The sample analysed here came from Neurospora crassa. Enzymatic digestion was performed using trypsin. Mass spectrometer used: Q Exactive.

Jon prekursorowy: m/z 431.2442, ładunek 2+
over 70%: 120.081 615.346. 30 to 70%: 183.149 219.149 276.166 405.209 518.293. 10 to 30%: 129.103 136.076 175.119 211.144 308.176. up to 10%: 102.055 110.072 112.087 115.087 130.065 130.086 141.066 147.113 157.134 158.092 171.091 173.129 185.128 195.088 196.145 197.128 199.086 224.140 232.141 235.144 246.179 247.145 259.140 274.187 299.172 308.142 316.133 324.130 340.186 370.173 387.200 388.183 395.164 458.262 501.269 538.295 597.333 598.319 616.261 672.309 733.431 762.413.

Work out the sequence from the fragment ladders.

Converting the precursor at m/z 431.2442 (2+) to neutral mass gives 860.474 Da.

We read the y series from the C-terminus, starting from water plus a proton (19.018):
y1 175.119: +156.101 = R
y2 276.166: +101.047 = T
y3 405.209: +129.043 = E
y4 518.293: +113.084 = L/I
y5 615.346: +97.053 = P
y6 762.413: +147.067 = F
Gap from the last y ion to MH+: 99.07 = V

Matched peptide: VFPLETR. Calculated mass: 860.476 Da. The masses do not tell L from I, so that choice is not read from the ladders.

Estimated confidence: confident
Ion assignments:
- immonium E, 102.055
- immonium R-NH3, 112.087
- immonium F, 120.081
- y1-NH3, 158.092
- y1, 175.119
- int. PL-CO, 183.149
- int. PL, 211.144
- a2, 219.149
- b2, 247.145
- y2-NH3, 259.140
- y2, 276.166
- y5-H2O^2, 299.172
- y5^2, 308.176
- int. PLE, 340.186
- y3-H2O, 387.200
- y3-NH3, 388.183
- y3, 405.209
- y4-NH3, 501.269
- y4, 518.293
- y5-H2O, 597.333
- y5-NH3, 598.319
- y5, 615.346
- y6, 762.413